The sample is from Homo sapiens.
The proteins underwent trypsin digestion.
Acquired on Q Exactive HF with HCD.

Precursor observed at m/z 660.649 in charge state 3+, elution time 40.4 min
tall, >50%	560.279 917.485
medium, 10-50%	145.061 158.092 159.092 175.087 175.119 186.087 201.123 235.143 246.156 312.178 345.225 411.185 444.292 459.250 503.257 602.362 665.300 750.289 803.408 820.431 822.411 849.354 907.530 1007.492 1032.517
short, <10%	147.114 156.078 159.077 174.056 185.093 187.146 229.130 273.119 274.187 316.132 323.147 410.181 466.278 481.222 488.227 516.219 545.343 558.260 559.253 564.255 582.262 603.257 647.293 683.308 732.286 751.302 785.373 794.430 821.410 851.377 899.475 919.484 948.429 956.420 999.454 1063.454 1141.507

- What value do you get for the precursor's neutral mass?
  Taking the proton mass 1.00728 off the m/z and then multiplying by 3 gives 1978.925 Da.

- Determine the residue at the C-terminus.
  Arginine, symbol R.

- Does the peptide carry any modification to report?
  Yes. To be listed: oxidation on M7 and dioxidation on W12.

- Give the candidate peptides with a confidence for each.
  {"ASYGHSM[Oxidation]VVDPW[Dioxidation]GTVVAR": "high, 90%"}

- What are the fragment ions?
  y8 917.49; y1 175.12; y6 602.36; y2 246.16; b7 750.29; immonium W 159.09; y7 820.43; b8 849.35; y7-17 803.41; int TV 201.12; y8(2+) 459.25; y9 1032.52; y4 444.29; y3 345.23; y1-17 158.09; b6 603.26; b5 516.22; y8-18 899.48; y5 545.34; y2-17 229.13; b10 1063.45; b2 159.08; b7-18 732.29; a5 488.23; b10-64 999.45; int PW[Dioxidation] 316.13; b9 948.43